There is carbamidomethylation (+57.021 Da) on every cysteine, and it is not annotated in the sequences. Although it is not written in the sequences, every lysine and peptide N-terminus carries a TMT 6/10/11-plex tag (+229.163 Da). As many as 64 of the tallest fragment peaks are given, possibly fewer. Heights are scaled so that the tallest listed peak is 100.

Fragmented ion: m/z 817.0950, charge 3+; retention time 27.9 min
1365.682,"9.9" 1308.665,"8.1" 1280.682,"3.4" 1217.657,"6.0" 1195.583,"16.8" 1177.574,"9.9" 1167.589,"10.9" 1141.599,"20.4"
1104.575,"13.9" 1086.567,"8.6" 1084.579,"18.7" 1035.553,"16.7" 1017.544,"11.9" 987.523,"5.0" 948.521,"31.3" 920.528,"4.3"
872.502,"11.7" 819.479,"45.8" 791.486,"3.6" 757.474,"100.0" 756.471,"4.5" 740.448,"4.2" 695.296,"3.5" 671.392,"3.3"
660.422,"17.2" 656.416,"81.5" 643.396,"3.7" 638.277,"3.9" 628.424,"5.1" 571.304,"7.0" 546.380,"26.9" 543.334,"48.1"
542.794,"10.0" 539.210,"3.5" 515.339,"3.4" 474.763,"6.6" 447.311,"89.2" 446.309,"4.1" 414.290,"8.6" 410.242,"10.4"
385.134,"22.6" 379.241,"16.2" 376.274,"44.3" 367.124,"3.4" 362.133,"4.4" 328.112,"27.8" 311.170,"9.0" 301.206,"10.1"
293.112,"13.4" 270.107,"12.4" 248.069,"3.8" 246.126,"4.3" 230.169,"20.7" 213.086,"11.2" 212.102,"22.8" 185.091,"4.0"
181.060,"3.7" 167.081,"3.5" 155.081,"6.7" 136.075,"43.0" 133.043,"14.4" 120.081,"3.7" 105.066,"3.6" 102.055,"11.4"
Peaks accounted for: [(102.055, "E immonium"), (133.043, "C(cam) immonium"), (136.075, "Y immonium"), (155.081, "internal GP"), (185.091, "internal PD-CO"), (212.102, "internal PN"), (213.086, "internal PD"), (230.169, "tag ion"), (248.069, "internal SC"), (270.107, "internal GPD"), (293.112, "internal YE"), (301.206, "b(1)"), (311.170, "internal PNV"), (328.112, "internal PDD"), (376.274, "y(1)"), (379.241, "y(5)^2"), (385.134, "internal GPDD"), (414.290, "b(2)"), (447.311, "y(2)"), (515.339, "a(3)"), (539.210, "internal PDDPN"), (542.794, "y(8)^2"), (543.334, "b(3)"), (546.380, "y(3)"), (571.304, "y(9)^2"), (628.424, "a(4)"), (638.277, "internal PDDPNV"), (643.396, "y(4)-NH3"), (656.416, "b(4)"), (660.422, "y(4)"), (740.448, "y(5)-NH3"), (757.474, "y(5)"), (791.486, "a(5)"), (819.479, "b(5)"), (872.502, "y(6)"), (920.528, "a(6)"), (948.521, "b(6)"), (987.523, "y(7)"), (1017.544, "b(7)-H2O"), (1035.553, "b(7)"), (1084.579, "y(8)"), (1141.599, "y(9)"), (1167.589, "a(8)"), (1177.574, "b(8)-H2O"), (1195.583, "b(8)"), (1308.665, "b(9)"), (1365.682, "b(10)")]
Rank 1: ALEIYESCLGPDDPNVAK, high
Monoisotopic mass: 2448.2612 Da; Precursor error: +0.8 ppm; Matched intensity: 91%; Bonds covered: 17 of 17; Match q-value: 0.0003; Taxon: Gallus gallus; Measured neutral mass: 2448.263 Da; Order taken from the database: none

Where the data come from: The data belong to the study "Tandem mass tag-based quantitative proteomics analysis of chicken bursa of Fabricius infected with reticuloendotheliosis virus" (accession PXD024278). The biological source of the sample is Gallus gallus. Sample conditions: strain: specific-pathogen-free chicken; material: bursa of Fabricius; fraction: 5. The proteins were cleaved with trypsin. Fragmentation was carried out by HCD, with Q Exactive Plus as the instrument.